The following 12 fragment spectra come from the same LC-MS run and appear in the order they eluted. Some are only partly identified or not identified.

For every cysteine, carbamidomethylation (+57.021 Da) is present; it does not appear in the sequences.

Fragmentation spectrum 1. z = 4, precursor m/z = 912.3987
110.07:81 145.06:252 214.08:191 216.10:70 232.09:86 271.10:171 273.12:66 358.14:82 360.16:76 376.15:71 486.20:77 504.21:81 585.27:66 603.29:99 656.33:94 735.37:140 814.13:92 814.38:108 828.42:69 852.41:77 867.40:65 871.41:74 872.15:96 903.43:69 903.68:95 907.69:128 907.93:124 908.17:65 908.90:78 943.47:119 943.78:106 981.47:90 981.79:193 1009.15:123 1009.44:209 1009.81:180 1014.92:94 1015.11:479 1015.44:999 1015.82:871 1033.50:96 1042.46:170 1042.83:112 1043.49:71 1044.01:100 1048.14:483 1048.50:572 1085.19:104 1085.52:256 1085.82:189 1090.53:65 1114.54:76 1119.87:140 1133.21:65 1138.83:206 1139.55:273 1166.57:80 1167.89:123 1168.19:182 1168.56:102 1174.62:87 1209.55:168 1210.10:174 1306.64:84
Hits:
* GSSGSQVTNSEGHSEDSDTQSVSAHGQAGPHQQSHK picked at isotope +1, 55%
Peak identities:
m/z 110.07: imm(H)
m/z 145.06: b2
m/z 214.08: b3-H2O
m/z 232.09: b3
m/z 271.10: b4-H2O
m/z 273.12: int(GSQ)
m/z 358.14: b5-H2O
m/z 360.16: int(SGSQ)
m/z 376.15: b5
m/z 486.20: b6-H2O
m/z 504.21: b6
m/z 585.27: b7-H2O
m/z 603.29: b7
m/z 656.33: y12++
m/z 828.42: y16++
m/z 1015.11: y29+++
m/z 1015.44: y29+++ iso1
m/z 1048.14: y30+++
m/z 1138.83: y33+++
m/z 1209.55: y23++

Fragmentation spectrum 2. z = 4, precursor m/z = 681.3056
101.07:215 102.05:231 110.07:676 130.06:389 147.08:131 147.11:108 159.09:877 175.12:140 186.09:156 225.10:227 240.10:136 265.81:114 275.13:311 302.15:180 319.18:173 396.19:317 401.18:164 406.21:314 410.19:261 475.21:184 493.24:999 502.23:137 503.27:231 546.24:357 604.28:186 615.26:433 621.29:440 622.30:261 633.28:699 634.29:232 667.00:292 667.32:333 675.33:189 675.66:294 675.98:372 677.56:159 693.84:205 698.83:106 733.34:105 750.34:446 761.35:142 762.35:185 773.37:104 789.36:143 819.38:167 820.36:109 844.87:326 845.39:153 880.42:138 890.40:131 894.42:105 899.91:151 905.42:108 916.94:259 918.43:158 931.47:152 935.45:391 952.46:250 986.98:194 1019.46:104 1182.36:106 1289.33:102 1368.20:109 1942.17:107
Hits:
* HHEAASWADSSRHSQ(deam)VGQEQSSGSR, 80%
* HHEAASWADSSRHSQVGQEQSSGSR picked at isotope +1, 15%
Either deamidation, or the instrument picked a heavier isotope.
Peak identities (first sequence):
m/z 101.07: imm(Q)
m/z 102.05: imm(E)
m/z 110.07: imm(H)
m/z 159.09: imm(W)
m/z 175.12: y1
m/z 186.09: int(GQ)
m/z 225.10: int(HS)
m/z 275.13: b2
m/z 302.15: y3-NH3
m/z 319.18: y3
m/z 401.18: b7-H2O++
m/z 406.21: y4
m/z 410.19: b7++
m/z 475.21: b4
m/z 493.24: y5
m/z 546.24: b5
m/z 604.28: y6-NH3
m/z 615.26: b6-H2O
m/z 621.29: y6
m/z 633.28: b6
m/z 750.34: y7
m/z 844.87: b15++
m/z 890.40: b8

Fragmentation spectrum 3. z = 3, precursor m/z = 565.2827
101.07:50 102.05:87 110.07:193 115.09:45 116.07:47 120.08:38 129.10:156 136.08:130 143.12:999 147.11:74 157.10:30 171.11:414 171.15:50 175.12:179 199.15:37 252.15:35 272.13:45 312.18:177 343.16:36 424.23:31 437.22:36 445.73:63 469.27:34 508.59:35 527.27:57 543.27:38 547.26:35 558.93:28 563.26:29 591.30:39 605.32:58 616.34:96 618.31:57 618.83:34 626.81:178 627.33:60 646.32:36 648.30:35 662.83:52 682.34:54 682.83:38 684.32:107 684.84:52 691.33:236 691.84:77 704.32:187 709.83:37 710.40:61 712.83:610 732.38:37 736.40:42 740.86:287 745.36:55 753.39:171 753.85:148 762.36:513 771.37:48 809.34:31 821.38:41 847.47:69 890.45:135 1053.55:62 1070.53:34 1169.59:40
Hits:
* AVVGDAQYHHFR(cit)HR, 99%
Molecular formula: C75H108N26O20; Intensity explained: 72%; Residues the ladder does not order: A1-V2
Peak identities:
m/z 101.07: imm(Q)
m/z 110.07: imm(H)
m/z 120.08: imm(F)
m/z 129.10: int(VG-CO)
m/z 136.08: imm(Y)
m/z 143.12: a2
m/z 157.10: int(VG)
m/z 171.11: b2
m/z 171.15: int(VV-CO)
m/z 175.12: y1
m/z 199.15: int(VV)
m/z 272.13: int(VGD)
m/z 312.18: y2
m/z 343.16: int(VGDA)
m/z 424.23: b5-H2O
m/z 437.22: y6-NH3++
m/z 445.73: y6++
m/z 469.27: y3
m/z 527.27: y7++
m/z 591.30: y8++
m/z 616.34: y4
m/z 626.81: y9++
m/z 682.83: b12-H2O++
m/z 684.32: y10++
m/z 691.84: b12++
m/z 704.32: y11-NH3++
m/z 712.83: y11++
m/z 753.39: y5
m/z 753.85: y12-NH3++
m/z 762.36: y12++
m/z 890.45: y6

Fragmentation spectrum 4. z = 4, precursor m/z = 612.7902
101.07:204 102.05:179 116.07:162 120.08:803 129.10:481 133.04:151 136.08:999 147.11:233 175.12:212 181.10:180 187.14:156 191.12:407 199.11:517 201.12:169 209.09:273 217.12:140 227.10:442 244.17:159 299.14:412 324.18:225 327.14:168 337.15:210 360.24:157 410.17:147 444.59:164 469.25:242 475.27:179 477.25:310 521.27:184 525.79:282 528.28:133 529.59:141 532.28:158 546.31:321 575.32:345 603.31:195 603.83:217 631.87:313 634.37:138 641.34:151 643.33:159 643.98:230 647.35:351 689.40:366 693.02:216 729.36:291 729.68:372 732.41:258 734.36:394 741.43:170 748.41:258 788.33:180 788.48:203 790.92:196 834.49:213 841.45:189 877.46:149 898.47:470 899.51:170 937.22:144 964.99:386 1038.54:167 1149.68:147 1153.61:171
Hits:
* (ac)-TTQFSCTLGEKFEETTADGRK, 90%
Molecular formula: C103H162N28O39S; Intensity explained: 32%; Residues the ladder does not order: T1-C6, G9-E10, K11-E13, G19-R20
Peak identities:
m/z 101.07: imm(Q)
m/z 102.05: imm(E)
m/z 116.07: a1
m/z 120.08: imm(F)
m/z 129.10: y1-H2O
m/z 133.04: imm(C(cam))
m/z 147.11: y1
m/z 217.12: a2
m/z 227.10: b2-H2O
m/z 324.18: y6++
m/z 360.24: y3
m/z 475.27: y4
m/z 546.31: y5
m/z 641.34: y11++
m/z 647.35: y6
m/z 734.36: y13++
m/z 748.41: y7
m/z 790.92: y14++
m/z 841.45: y15++
m/z 877.46: y8

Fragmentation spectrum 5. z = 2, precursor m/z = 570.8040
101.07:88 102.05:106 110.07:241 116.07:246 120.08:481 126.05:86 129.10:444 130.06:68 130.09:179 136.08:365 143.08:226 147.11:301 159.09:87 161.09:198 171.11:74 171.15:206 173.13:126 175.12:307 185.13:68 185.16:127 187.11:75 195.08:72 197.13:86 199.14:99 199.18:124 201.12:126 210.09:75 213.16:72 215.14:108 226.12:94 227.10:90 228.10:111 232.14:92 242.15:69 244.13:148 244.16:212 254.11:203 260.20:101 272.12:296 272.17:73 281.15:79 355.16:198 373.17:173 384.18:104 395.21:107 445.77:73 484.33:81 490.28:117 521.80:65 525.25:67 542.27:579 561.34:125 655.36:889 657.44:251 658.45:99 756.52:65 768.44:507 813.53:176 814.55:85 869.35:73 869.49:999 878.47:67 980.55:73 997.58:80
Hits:
* (ac)-TQTILFYGR, 99%
Molecular formula: C53H81N13O15; Intensity explained: 51%; Residues the ladder does not order: T1-Q2
Peak identities:
m/z 101.07: imm(Q)
m/z 116.07: a1
m/z 120.08: imm(F)
m/z 136.08: imm(Y)
m/z 175.12: y1
m/z 197.13: int(TI-H2O)
m/z 215.14: int(TI)
m/z 232.14: y2
m/z 244.13: a2
m/z 254.11: b2-H2O
m/z 272.12: b2
m/z 355.16: b3-H2O
m/z 373.17: b3
m/z 395.21: y3
m/z 542.27: y4
m/z 655.36: y5
m/z 768.44: y6
m/z 869.49: y7

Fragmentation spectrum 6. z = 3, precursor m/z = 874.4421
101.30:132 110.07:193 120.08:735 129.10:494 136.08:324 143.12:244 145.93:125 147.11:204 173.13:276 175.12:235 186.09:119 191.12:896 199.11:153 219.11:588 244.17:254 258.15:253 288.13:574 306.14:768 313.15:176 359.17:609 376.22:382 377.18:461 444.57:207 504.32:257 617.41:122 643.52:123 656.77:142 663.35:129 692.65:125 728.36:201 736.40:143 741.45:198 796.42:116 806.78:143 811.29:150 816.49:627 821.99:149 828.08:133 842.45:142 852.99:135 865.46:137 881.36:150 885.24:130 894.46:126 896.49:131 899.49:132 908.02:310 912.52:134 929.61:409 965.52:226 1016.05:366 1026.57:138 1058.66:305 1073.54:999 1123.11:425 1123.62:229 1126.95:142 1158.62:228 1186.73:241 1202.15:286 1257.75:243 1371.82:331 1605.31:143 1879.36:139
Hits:
* AFSAVDTDGN(deam)GTINAQELGAALKATGK, 65%
* AFSAVDTDGNGTINAQ(deam)ELGAALKATGK, 10%
* AFSAVDTDGNGTIN(deam)AQELGAALKATGK, 10%
The doubt is over which residue is modified.
Peak identities (first sequence):
m/z 120.08: imm(F)
m/z 129.10: y1-H2O
m/z 147.11: y1
m/z 186.09: int(NA)
m/z 191.12: a2
m/z 219.11: b2
m/z 258.15: int(SAV)
m/z 288.13: b3-H2O
m/z 306.14: b3
m/z 359.17: b4-H2O
m/z 376.22: y4
m/z 377.18: b4
m/z 504.32: y5
m/z 617.41: y6
m/z 741.45: y8-H2O
m/z 816.49: y9
m/z 1073.54: y22++

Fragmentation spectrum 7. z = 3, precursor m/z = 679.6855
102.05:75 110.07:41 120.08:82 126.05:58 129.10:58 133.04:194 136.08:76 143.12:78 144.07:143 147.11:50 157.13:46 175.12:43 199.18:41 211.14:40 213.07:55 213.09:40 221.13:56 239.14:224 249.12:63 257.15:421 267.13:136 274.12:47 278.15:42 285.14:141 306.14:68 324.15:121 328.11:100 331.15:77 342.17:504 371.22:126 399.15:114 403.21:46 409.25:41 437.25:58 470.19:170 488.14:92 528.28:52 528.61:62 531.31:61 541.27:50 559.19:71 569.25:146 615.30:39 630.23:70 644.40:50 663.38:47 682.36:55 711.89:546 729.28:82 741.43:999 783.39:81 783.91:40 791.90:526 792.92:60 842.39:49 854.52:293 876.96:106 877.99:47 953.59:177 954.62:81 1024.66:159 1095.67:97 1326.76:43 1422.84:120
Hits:
* (ac)-ELGICPDDAAVIPIKNNR, 99%
Molecular formula: C87H145N25O29S; Intensity explained: 71%; Residues the ladder does not order: E1-L2, P6-D8, P13-K15
Peak identities:
m/z 102.05: imm(E)
m/z 133.04: imm(C(cam))
m/z 144.07: a1
m/z 175.12: y1
m/z 211.14: int(IP)
m/z 213.09: int(PD)
m/z 257.15: a2
m/z 267.13: b2-H2O
m/z 274.12: int(IC)
m/z 285.14: b2
m/z 324.15: b3-H2O
m/z 328.11: int(PDD)
m/z 331.15: int(GIC)
m/z 342.17: b3
m/z 371.22: y6++
m/z 399.15: int(PDDA)
m/z 403.21: y3
m/z 437.25: b4-H2O
m/z 470.19: int(PDDAA)
m/z 488.14: int(CPDD)
m/z 569.25: int(PDDAAV)
m/z 711.89: y13++
m/z 741.43: y6
m/z 783.39: y14-NH3++
m/z 791.90: y14++
m/z 854.52: y7
m/z 876.96: y16++
m/z 953.59: y8
m/z 1095.67: y10

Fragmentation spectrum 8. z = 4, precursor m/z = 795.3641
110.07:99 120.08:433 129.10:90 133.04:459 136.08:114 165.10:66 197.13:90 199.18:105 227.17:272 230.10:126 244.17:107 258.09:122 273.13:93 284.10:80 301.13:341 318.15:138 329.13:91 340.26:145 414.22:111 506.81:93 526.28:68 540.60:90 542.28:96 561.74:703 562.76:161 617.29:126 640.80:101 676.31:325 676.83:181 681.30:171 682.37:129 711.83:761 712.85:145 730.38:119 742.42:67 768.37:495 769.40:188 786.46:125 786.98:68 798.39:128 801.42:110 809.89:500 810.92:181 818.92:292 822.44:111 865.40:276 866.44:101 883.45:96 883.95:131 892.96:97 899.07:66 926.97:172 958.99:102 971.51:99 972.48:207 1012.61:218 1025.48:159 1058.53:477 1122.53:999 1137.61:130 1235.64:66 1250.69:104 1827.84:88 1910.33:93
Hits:
* YHIQGSVGHDWAALTFCLPCALCQM(ox)AR, 90%
Molecular formula: C138H208N40O39S4; Intensity explained: 40%; Residues the ladder does not order: Y1-H2, I3-Q4, G5-A12, T15-L18, P19-C20, A21-R27
Peak identities:
m/z 110.07: imm(H)
m/z 120.08: imm(F)
m/z 133.04: imm(C(cam))
m/z 136.08: imm(Y)
m/z 273.13: a2
m/z 301.13: b2
m/z 329.13: int(PCA)
m/z 542.28: b4
m/z 561.74: y9++
m/z 676.31: b12++
m/z 711.83: b13++
m/z 768.37: b14++
m/z 809.89: b15-H2O++
m/z 865.40: y7
m/z 1827.84: y15

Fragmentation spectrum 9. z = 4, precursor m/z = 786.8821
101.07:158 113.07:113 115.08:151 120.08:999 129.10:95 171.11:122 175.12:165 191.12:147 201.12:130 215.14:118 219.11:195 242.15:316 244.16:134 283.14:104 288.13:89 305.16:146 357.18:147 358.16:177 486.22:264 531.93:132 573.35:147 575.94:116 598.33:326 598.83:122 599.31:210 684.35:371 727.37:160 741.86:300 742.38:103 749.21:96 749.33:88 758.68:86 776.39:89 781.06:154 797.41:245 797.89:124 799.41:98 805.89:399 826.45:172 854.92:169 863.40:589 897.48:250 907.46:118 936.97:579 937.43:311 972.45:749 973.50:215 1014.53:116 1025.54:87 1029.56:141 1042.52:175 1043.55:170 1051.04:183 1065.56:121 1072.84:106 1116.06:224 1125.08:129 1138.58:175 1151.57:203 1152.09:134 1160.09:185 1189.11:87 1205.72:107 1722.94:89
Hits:
* AGLEDLQVAFRAFDQDGDGHITVDELRR picked at isotope +1, 55%
* AGLEDLQ(deam)VAFRAFDQDGDGHITVDELRR, 35%
Either deamidation, or the instrument picked a heavier isotope.
Peak identities (first sequence):
m/z 101.07: a2
m/z 120.08: imm(F)
m/z 171.11: int(GL)
m/z 175.12: y1
m/z 191.12: int(AF-CO)
m/z 201.12: int(TV)
m/z 215.14: int(IT)
m/z 219.11: int(AF)
m/z 242.15: b3
m/z 357.18: int(DLQ)
m/z 358.16: int(LED)
m/z 486.22: b5
m/z 573.35: y4
m/z 575.94: y15+++
m/z 598.33: y10++
m/z 599.31: b6
m/z 684.35: y12++
m/z 727.37: b7
m/z 741.86: y13++
m/z 805.89: y14++
m/z 863.40: y15++
m/z 897.48: b9
m/z 972.45: y17++

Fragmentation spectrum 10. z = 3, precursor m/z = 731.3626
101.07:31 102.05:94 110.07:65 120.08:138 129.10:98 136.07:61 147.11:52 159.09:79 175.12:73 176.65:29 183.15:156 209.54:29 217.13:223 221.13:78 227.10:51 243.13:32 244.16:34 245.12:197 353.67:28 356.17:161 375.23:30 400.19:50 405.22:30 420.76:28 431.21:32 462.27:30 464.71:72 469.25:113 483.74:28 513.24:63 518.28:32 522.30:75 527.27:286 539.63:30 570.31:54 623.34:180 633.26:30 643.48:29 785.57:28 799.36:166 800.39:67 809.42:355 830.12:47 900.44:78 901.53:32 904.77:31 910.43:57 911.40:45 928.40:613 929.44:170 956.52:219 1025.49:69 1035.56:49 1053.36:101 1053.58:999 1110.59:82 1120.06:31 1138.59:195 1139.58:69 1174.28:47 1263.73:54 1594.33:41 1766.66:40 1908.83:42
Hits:
* AFHITNDEPIPFWTFLSR picked at isotope +1, 90%
Molecular formula: C105H147N25O27; Intensity explained: 44%; Residues the ladder does not order: A1-H3, N6-D7, P9-I10, P11-F12, L16-S17
Peak identities:
m/z 102.05: imm(E)
m/z 110.07: imm(H)
m/z 120.08: imm(F)
m/z 159.09: imm(W)
m/z 175.12: y1
m/z 227.10: int(EP)
m/z 245.12: y2-NH3
m/z 356.17: b3
m/z 375.23: y3
m/z 400.19: b7++
m/z 405.22: y6++
m/z 431.21: int(PFW)
m/z 464.71: b8++
m/z 469.25: b4
m/z 518.28: y8-H2O++
m/z 522.30: y4
m/z 527.27: y8++
m/z 570.31: b5
m/z 623.34: y5
m/z 799.36: b7
m/z 809.42: y6
m/z 928.40: b8

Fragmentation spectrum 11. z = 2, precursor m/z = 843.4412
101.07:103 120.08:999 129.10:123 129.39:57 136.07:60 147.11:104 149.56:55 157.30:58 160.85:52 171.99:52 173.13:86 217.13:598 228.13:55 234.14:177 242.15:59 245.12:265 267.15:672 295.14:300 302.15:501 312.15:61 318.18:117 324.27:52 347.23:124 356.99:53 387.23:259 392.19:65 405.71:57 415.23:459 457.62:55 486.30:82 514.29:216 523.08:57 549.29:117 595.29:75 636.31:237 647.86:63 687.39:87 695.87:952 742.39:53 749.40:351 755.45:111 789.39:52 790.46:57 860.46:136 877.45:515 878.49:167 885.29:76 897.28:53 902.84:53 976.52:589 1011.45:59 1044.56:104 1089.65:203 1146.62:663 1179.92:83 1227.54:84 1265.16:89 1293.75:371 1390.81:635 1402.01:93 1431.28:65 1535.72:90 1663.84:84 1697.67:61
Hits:
* FFPFGLVQLSSDLSK picked at isotope +1, 90%
Molecular formula: C81H121N17O22; Intensity explained: 67%; Residues the ladder does not order: G5-L6, S11-D12
Peak identities:
m/z 101.07: imm(Q)
m/z 120.08: imm(F)
m/z 129.10: y1-H2O
m/z 147.11: y1
m/z 217.13: int(FP-CO)
m/z 228.13: int(VQ)
m/z 234.14: y2
m/z 242.15: int(QL)
m/z 245.12: int(FP)
m/z 267.15: a2
m/z 295.14: b2
m/z 302.15: int(PFG)
m/z 318.18: int(FGL)
m/z 347.23: y3
m/z 392.19: b3
m/z 415.23: int(PFGL)
m/z 514.29: int(PFGLV)
m/z 549.29: y5
m/z 636.31: y6
m/z 695.87: y13++
m/z 749.40: y7
m/z 877.45: y8
m/z 976.52: y9
m/z 1146.62: y11

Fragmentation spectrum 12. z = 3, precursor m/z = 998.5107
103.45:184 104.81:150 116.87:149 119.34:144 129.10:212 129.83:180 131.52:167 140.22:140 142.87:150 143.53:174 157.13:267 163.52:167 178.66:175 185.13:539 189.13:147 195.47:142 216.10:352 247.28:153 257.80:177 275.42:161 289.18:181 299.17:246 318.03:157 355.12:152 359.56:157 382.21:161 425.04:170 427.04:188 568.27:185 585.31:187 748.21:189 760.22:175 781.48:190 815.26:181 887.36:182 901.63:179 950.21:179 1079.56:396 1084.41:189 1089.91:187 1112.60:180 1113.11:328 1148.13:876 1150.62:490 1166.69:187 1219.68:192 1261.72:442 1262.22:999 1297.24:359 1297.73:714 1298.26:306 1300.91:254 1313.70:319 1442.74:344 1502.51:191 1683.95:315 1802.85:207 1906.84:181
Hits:
* LASQANIAQVLAELKEYATEVDVDFVR picked at isotope +1, 40%
* LASQANIAQ(deam)VLAELKEYATEVDVDFVR, 15%
Peak identities (first sequence):
m/z 157.13: a2
m/z 185.13: b2
m/z 382.21: b4-H2O
m/z 568.27: b6-NH3
m/z 585.31: b6
m/z 1112.60: y19++
m/z 1113.11: b21-H2O++

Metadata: Species: Homo sapiens. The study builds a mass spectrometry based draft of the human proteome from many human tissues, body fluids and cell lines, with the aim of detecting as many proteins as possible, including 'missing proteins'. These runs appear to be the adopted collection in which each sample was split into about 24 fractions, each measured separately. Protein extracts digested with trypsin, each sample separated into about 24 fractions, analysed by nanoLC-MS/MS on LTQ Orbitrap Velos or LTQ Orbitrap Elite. Proteolytic enzyme: trypsin. Fragmentation was carried out by HCD.